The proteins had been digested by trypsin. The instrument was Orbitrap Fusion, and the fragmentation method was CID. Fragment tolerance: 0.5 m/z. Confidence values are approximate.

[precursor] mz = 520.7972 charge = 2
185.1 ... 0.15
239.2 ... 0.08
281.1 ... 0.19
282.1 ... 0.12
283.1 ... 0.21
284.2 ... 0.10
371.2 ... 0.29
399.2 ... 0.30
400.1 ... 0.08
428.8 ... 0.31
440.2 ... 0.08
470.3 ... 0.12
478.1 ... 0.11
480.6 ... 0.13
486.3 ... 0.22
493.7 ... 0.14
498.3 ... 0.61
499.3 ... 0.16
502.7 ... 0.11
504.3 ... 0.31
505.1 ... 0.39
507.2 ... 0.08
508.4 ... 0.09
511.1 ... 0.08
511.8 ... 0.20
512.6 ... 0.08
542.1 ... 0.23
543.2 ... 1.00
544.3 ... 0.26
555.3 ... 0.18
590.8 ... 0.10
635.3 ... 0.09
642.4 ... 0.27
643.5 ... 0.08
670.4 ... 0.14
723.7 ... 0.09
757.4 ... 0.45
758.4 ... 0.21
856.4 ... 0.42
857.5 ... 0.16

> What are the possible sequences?
LAVDVGDPVR
Reliability: 99%
Runners-up: none

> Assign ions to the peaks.
371.2 (y3), 486.3 (y4), 543.2 (y5), 642.4 (y6), 757.4 (y7), 856.4 (y8), 428.8 (y8(2+)), 185.1 (b2), 284.2 (b3), 399.2 (b4), 498.3 (b5), 555.3 (b6), 670.4 (b7), 470.3 (a5), 511.8 (precursor-18(2+)), 400.1 (b4+i), 499.3 (b5+i), 544.3 (y5+i), 643.5 (y6+i), 758.4 (y7+i), 857.5 (y8+i)

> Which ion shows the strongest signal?
Ion: y5. m/z: 543.2. Corresponds to the last 5 residues (GDPVR), charge 1+.

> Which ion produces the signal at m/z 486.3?
The peak at m/z 486.3 is the ion y4, which here means the last 4 residues (DPVR), charge 1+.

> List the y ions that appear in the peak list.
y3, y4, y5, y6, y7 and y8.

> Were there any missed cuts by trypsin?
Count: 0.